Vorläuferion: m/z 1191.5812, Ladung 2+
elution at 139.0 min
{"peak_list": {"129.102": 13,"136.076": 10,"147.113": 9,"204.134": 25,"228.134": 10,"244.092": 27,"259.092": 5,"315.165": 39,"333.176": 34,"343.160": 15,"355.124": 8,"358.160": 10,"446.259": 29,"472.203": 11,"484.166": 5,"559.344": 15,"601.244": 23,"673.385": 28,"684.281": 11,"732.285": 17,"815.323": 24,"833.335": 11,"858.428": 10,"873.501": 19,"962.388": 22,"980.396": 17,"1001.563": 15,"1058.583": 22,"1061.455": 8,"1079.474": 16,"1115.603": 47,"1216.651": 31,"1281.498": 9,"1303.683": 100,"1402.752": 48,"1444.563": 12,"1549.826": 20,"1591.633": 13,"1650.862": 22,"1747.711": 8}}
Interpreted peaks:
129.10 → y1-H2O
147.11 → y1
204.13 → y2
228.13 → int. LN
244.09 → b3
259.09 → int. EE
315.17 → y3-H2O
333.18 → y3
343.16 → b4
358.16 → int. VEE
446.26 → y4
472.20 → b5
559.34 → y5
601.24 → b6
673.39 → y6
732.29 → b7
815.32 → b8-H2O
833.34 → b8
873.50 → y8
962.39 → b9-H2O
980.40 → b9
1001.56 → y10
1058.58 → y11
1061.46 → b10-H2O
1079.47 → b10
1115.60 → y12
1216.65 → y13
1303.68 → y14
1402.75 → y15
1549.83 → y16
1650.86 → y17
Candidates:
#1 AGDVEEMTFVSTGGGASLNLIEGK [0.55]
#2 AGDVEEMTFVSTGGGASLNLLEGK [0.45]
Mass alone cannot separate the I and L versions.

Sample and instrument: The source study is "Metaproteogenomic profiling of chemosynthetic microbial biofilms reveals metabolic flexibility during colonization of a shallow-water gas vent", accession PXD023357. Proteins were digested with trypsin.